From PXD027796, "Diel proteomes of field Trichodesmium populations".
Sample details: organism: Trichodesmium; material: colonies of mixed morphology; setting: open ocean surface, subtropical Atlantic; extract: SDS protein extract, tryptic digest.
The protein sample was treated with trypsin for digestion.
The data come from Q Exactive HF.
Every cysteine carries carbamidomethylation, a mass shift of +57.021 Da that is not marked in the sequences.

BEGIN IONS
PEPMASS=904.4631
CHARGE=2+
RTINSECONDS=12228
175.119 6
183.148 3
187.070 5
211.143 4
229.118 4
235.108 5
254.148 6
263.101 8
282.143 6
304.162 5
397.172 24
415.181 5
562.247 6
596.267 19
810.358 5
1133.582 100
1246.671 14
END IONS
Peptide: EGIDFLPLLVDYEER
Posterior probability: 0.55
Alternatives: EGIDFLPLIVDYEER (0.40)
These differ only by I and L, which have the same mass.
Peak assignments under the best match:
* 175.119 = y1
* 183.148 = LP-28 internal
* 187.070 = b2
* 211.143 = LP internal
* 229.118 = ID internal
* 235.108 = DF-28 internal
* 263.101 = DF internal
* 282.143 = b3-18
* 304.162 = y2
* 397.172 = b4-18
* 415.181 = b4
* 562.247 = b5
* 596.267 = y4
* 810.358 = y6
* 1133.582 = y9
* 1246.671 = y10